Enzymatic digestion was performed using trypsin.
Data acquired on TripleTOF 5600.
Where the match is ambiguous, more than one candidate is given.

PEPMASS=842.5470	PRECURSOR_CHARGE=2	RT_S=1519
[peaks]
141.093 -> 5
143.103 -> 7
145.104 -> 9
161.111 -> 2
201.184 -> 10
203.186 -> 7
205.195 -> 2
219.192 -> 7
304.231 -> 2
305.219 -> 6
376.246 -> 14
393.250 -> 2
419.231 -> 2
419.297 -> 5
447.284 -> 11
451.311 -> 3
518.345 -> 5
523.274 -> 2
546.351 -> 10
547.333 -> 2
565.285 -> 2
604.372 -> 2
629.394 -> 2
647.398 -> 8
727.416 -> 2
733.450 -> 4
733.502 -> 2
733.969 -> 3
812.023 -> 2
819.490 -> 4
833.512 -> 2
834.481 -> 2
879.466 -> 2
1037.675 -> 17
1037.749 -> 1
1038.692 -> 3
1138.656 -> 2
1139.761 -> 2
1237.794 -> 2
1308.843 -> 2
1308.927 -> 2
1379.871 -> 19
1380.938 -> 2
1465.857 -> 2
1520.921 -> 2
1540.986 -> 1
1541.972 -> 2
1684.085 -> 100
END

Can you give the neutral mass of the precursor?
1683.079 Da. Working: subtract the proton mass 1.00728 from the m/z, then multiply by 2.

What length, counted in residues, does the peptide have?
Its length is 8 residues.

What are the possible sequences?
(itraq8)-AAVTPGK(itraq8)K(itraq8) [confident]

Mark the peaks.
451.31 (y1), 1037.68 (y4), 1237.79 (y6), 1308.84 (y7), 376.25 (b1), 447.28 (b2), 546.35 (b3), 647.40 (b4), 629.39 (b4-H2O)

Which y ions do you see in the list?
y1, y4, y6 and y7.

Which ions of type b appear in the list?
b1, b2, b3 and b4.

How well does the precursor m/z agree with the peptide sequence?
Theoretical m/z 842.5478; mass error -1.0 ppm.

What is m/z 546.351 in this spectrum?
The ion b3 gives the peak at m/z 546.351; it corresponds to the first 3 residues (AAV), charge 1+.